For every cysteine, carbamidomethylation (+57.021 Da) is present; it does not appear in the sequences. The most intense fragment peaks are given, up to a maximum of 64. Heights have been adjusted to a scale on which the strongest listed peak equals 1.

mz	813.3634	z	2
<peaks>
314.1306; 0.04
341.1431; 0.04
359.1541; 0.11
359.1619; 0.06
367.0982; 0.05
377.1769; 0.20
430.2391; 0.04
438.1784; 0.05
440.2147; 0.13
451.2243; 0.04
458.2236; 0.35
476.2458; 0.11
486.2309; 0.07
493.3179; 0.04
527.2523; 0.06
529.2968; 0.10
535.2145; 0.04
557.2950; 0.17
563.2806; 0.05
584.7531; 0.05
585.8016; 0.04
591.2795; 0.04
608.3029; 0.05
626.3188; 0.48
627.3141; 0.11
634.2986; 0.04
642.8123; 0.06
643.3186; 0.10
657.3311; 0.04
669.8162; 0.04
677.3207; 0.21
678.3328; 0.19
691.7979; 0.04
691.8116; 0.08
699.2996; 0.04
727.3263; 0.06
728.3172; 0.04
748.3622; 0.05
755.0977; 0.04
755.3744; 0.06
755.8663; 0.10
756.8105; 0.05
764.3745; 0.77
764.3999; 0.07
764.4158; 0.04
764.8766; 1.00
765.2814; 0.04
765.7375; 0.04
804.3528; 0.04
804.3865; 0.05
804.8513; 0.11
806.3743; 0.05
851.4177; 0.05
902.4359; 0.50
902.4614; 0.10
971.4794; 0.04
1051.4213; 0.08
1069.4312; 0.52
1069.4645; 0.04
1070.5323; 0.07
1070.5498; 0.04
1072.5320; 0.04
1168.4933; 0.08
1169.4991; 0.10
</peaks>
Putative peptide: TAADVVS[Phospho]PGANSVDSR (0.99)
Modified residues: phosphorylation on S7; Molecular formula: C62H105N20O29P; Precursor mass error: +1.8 ppm; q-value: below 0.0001; Source protein: OTU domain-containing protein 4 (OTUD4, Q01804); Protein positions: 1000-1015; Organism: Homo sapiens; Precursor neutral mass: 1624.712 Da; Order not fixed by the main ion series: T1-A2, P8-G9, D14-R16
Marked peaks:
<peaks>
314.1306; 0.04 <n/a>
341.1431; 0.04 <b4-H2O+>
359.1541; 0.11 <b4+>
359.1619; 0.06 <y3-H2O+>
367.0982; 0.05 <n/a>
377.1769; 0.20 <y3+>
430.2391; 0.04 <n/a>
438.1784; 0.05 <n/a>
440.2147; 0.13 <b5-H2O+>
451.2243; 0.04 <n/a>
458.2236; 0.35 <b5+>
476.2458; 0.11 <y4+>
486.2309; 0.07 <y10-H3PO4++>
493.3179; 0.04 <n/a>
527.2523; 0.06 <n/a>
529.2968; 0.10 <a6+>
535.2145; 0.04 <y10++>
557.2950; 0.17 <b6+>
563.2806; 0.05 <y5+>
584.7531; 0.05 <y11++>
585.8016; 0.04 <n/a>
591.2795; 0.04 <n/a>
608.3029; 0.05 <n/a>
626.3188; 0.48 <b7-H3PO4+>
627.3141; 0.11 <n/a>
634.2986; 0.04 <y12++>
642.8123; 0.06 <y13-H3PO4++>
643.3186; 0.10 <n/a>
657.3311; 0.04 <n/a>
669.8162; 0.04 <n/a>
677.3207; 0.21 <y6+>
678.3328; 0.19 <y14-H3PO4++>
691.7979; 0.04 <y13++>
691.8116; 0.08 <n/a>
699.2996; 0.04 <n/a>
727.3263; 0.06 <y14++>
728.3172; 0.04 <n/a>
748.3622; 0.05 <y7+>
755.0977; 0.04 <n/a>
755.3744; 0.06 <n/a>
755.8663; 0.10 <n/a>
756.8105; 0.05 <n/a>
764.3745; 0.77 <p-H3PO4++>
764.3999; 0.07 <n/a>
764.4158; 0.04 <n/a>
764.8766; 1.00 <p-H3PO4++ M+1>
765.2814; 0.04 <n/a>
765.7375; 0.04 <n/a>
804.3528; 0.04 <p-H2O++>
804.3865; 0.05 <n/a>
804.8513; 0.11 <p-NH3++>
806.3743; 0.05 <n/a>
851.4177; 0.05 <b10-H3PO4+>
902.4359; 0.50 <y9+>
902.4614; 0.10 <n/a>
971.4794; 0.04 <n/a>
1051.4213; 0.08 <y10-H2O+>
1069.4312; 0.52 <y10+>
1069.4645; 0.04 <n/a>
1070.5323; 0.07 <y11-H3PO4+>
1070.5498; 0.04 <n/a>
1072.5320; 0.04 <n/a>
1168.4933; 0.08 <y11+>
1169.4991; 0.10 <y11+ M+1>
</peaks>

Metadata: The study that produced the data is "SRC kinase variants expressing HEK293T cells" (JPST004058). The sample analysed here came from Homo sapiens. The proteins underwent trypsin digestion.